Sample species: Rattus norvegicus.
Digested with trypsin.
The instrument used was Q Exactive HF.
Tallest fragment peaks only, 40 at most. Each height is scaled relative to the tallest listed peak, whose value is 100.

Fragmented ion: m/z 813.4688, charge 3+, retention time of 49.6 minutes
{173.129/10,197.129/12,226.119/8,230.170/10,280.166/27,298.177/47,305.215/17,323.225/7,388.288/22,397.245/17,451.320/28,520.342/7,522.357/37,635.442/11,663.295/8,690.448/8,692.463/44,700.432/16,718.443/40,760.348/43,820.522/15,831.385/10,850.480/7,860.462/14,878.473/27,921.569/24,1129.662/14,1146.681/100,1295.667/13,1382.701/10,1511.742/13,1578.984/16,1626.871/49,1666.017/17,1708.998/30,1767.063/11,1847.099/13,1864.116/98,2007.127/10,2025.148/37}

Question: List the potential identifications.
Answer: LTTVC(+57.02)PTSK(+304.21)PQTQGLAK(+304.21)
Chance of being right: 0.99
Competing matches: none found

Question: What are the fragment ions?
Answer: 197.13 (b2-H2O+), 226.12 (PQ internal), 298.18 (b3-H2O+), 305.22 (cleaved tag), 397.25 (b4-H2O+), 451.32 (y1+), 520.34 (SK(+304.21) internal), 522.36 (y2+), 635.44 (y3+), 692.46 (y4+), 718.44 (PTSK(+304.21) internal), 820.52 (y5+), 921.57 (y6+), 1129.66 (y8-NH3+), 1146.68 (y8+), 1578.98 (y9+), 1666.02 (y10+), 1767.06 (y11+), 1847.10 (y12-NH3+), 1864.12 (y12+), 2007.13 (y13-NH3+)

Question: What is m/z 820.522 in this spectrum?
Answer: The ion at m/z 820.522 is y5+, corresponding to the last 5 residues (QGLAK), charge 1+.